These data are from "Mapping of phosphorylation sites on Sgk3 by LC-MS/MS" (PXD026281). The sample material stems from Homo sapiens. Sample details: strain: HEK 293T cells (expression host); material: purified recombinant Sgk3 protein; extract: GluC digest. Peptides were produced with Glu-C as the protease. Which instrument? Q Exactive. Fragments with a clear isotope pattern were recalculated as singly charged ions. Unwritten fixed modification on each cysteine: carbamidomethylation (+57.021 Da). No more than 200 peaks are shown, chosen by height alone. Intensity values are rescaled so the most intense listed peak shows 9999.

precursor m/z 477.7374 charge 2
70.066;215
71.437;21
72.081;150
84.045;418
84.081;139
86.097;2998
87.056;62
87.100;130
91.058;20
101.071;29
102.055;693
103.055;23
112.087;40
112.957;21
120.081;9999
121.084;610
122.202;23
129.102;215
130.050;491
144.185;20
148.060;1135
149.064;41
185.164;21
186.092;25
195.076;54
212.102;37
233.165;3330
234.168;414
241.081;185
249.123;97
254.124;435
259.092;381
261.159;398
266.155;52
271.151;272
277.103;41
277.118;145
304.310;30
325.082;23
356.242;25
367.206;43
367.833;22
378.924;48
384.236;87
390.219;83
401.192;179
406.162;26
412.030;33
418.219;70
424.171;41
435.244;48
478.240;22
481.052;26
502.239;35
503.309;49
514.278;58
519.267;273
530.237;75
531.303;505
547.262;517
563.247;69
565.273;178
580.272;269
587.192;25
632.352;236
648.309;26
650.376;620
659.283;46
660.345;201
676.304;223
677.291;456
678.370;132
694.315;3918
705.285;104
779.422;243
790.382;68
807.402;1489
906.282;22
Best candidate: FLNRFEE (confident)
PTMs: none; Chemical formula: C44H63N11O13; Calculated mass: 953.4607 Da; Error: -0.5 ppm; Intensity explained: 85%; Bonds covered: 5 of 6; From protein: Stress-induced-phosphoprotein 1 (STIP1, P31948); Position in protein: 84-90; Species: Homo sapiens; Stretches of unproven order: F1-L2
Annotated peaks:
- imm E-H2O, 84.045
- imm L/I, 86.097
- imm N, 87.056
- imm L/I isotope, 87.100
- imm E, 102.055
- imm R-NH3, 112.087
- imm F, 120.081
- imm F isotope, 121.084
- y1-H2O, 130.050
- y1, 148.060
- y1 isotope, 149.064
- a2, 233.165
- a2 isotope, 234.168
- internal FE-CO, 249.123
- y2-H2O, 259.092
- b2, 261.159
- b4²⁺, 266.155
- internal NR, 271.151
- y2, 277.103
- internal FE, 277.118
- internal LNR, 384.236
- y3-H2O, 406.162
- internal NRF, 418.219
- y3, 424.171
- a4, 503.309
- b4-NH3, 514.278
- b4, 531.303
- internal NRFE, 547.262
- y4-NH3, 563.247
- y4, 580.272
- a5, 650.376
- y5-H2O, 676.304
- y5-NH3, 677.291
- b5, 678.370
- y5, 694.315
- b6-NH3, 790.382